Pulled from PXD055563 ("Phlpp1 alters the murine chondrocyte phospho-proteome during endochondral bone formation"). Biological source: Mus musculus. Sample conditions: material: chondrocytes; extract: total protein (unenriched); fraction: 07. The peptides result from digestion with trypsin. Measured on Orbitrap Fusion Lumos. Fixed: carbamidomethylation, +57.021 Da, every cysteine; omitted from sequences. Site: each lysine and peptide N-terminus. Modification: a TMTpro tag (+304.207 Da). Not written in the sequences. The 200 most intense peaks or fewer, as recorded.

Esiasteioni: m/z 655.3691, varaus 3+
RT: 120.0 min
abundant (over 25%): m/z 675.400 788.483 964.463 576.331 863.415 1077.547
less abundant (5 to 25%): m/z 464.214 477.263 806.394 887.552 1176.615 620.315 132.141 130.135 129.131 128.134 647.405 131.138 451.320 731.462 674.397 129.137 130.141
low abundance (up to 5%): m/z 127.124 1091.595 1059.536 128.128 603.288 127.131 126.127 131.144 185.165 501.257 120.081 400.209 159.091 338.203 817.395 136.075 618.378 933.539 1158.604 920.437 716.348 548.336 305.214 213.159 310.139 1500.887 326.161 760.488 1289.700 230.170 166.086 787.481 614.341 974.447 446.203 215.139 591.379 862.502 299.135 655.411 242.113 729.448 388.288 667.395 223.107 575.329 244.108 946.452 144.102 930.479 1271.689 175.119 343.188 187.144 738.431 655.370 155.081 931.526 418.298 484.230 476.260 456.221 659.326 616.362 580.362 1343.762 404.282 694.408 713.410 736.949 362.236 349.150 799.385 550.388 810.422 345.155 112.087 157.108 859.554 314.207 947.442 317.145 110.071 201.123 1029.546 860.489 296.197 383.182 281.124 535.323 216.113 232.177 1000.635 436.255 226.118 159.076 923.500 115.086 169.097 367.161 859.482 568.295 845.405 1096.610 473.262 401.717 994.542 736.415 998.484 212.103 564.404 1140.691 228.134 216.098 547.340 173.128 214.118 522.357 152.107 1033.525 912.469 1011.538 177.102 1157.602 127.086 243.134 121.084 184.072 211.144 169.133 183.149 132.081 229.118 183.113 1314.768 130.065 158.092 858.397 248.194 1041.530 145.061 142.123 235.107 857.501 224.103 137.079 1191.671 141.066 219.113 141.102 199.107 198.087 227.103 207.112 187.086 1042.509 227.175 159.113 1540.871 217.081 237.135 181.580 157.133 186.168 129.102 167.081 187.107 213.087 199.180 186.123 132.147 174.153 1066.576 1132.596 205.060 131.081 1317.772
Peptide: GDVVIVLTGWRPGSGF
ID confidence: very strong
Modified residues: only the fixed ones | Chemical formula: C85[13C]7H143N21[15N]2O24 | Share of listed intensity explained: 81% | Bond coverage: 15 of 15 | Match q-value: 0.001 | Protein: Pyruvate kinase PKM (Pkm, P52480) | Residues: 506-521 | Taxon: Mus musculus | Measured neutral mass: 1963.085 Da | Specificity: one end was not made by the enzyme
Labelled peaks:
166.086	y1
223.107	y2
310.139	y3
367.161	y4
464.214	y5
620.315	y6
806.394	y7
863.415	y8
964.463	y9
1077.547	y10
1176.615	y11
1289.700	y12
362.236	b1
477.263	b2
576.331	b3
675.400	b4
788.483	b5
887.552	b6
1000.635	b7
1500.887	b11
349.150	y4-H2O
446.203	y5-H2O
603.288	y6-NH3
845.405	y8-H2O
946.452	y9-H2O
947.442	y9-NH3
1059.536	y10-H2O
1158.604	y11-H2O
1271.689	y12-H2O
1140.691	b9-H2O
862.502	b14-H2O^2
548.336	a3
647.405	a4
760.488	a5
859.554	a6
655.370	p^3
127.086	int(PG-CO)
131.081	int(TG-CO)
141.066	int(TG-H2O)
145.061	int(GS)
155.081	int(PG)
159.076	int(TG)
185.165	int(VI-CO)
187.144	int(LT-CO)
213.159	int(VI)
215.139	int(LT)
216.113	int(GW-CO)
224.103	int(PGS-H2O)
242.113	int(PGS)
244.108	int(GW)
296.197	int(VLT-H2O)
299.135	int(PGSG)
314.207	int(VLT)
343.188	int(WR)
345.155	int(TGW)
400.209	int(GWR)
501.257	int(TGWR)
112.087	imm(R-NH3)
120.081	imm(F)
159.091	imm(W)
305.214	whole tag
126.127	tag reporter
127.124	tag reporter
127.131	tag reporter
128.128	tag reporter
128.134	tag reporter
129.131	tag reporter
129.137	tag reporter
130.135	tag reporter
130.141	tag reporter
131.138	tag reporter
131.144	tag reporter
132.141	tag reporter
132.147	tag reporter
121.084	imm(F)+i
186.168	int(VI-CO)+i